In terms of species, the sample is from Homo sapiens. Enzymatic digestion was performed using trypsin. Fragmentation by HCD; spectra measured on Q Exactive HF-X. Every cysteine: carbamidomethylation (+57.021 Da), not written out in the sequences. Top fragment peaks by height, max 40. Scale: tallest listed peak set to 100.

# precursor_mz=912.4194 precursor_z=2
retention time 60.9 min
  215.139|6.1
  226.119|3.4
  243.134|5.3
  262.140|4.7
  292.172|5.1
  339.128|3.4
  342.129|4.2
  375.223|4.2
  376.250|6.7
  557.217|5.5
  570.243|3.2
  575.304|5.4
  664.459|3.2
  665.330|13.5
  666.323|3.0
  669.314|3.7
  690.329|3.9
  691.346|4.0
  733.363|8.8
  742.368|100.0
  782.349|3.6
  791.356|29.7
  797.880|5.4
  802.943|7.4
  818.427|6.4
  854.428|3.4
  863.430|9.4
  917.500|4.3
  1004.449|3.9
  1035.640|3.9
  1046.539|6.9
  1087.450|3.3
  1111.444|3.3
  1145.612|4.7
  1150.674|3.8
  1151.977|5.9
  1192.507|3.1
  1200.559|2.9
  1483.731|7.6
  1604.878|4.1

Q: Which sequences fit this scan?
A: LEPGS[Phospho]DVEVKDAELDK (confidence 0.99)

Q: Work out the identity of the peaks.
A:
215.139: a2
243.134: b2
262.140: y2
375.223: y3
575.304: y5
665.330: y12-H3PO4²⁺
690.329: y6
742.368: y14-H3PO4²⁺
782.349: y14-H2O²⁺
791.356: y14²⁺
818.427: y7
863.430: parent-H3PO4²⁺
917.500: y8
1046.539: y9
1145.612: y10
1483.731: y14-H3PO4

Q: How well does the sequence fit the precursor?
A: The error is +0.3 ppm relative to the theoretical m/z of 912.4192.

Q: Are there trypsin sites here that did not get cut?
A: Total missed: 1 (after K10).

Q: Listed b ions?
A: b2.

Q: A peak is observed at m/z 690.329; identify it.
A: That peak, m/z 690.329, is y6: the last 6 residues (DAELDK), charge 1+.